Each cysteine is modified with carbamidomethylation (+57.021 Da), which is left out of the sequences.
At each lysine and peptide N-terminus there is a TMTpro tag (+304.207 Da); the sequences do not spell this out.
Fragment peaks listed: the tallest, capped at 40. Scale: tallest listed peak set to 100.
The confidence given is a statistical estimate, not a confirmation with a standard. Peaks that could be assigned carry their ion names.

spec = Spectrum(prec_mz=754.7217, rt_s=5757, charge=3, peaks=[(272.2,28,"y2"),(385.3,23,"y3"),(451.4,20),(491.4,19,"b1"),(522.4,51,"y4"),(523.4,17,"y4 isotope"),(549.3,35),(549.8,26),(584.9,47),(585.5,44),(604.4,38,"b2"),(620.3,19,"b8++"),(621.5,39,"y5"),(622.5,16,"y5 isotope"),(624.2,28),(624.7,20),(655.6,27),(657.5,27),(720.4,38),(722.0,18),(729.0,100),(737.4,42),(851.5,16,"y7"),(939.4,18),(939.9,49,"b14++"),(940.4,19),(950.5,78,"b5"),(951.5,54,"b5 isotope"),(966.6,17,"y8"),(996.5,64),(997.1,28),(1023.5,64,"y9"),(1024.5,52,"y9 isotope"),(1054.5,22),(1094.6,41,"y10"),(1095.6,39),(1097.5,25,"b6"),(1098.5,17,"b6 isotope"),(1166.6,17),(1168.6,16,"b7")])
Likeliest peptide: WLCADFAAGDVMVHLPR, probability 0.99
Modified residues: only the fixed ones; Formula: C96[13C]7H157N25[15N]2O26S2; Matched intensity: 50%; Source protein: Phytanoyl-CoA dioxygenase (KY5_6964c, A0A291QK82); Taxon: Streptomyces formicae; Order taken from the database: C3-D5, V11-M12, P16-R17

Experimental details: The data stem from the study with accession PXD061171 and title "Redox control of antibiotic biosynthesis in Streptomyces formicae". The sample analysed here came from Streptomyces formicae. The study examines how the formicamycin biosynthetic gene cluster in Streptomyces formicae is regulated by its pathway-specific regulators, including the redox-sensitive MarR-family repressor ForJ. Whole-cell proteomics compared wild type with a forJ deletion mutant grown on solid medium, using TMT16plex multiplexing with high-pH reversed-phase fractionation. Experimental condition: material: whole-cell biomass; medium: SFM agar; time: 5 days growth. Protease: trypsin. MS/MS on Orbitrap Eclipse, fragmentation by CID. Fragment tolerance: 0.5 m/z.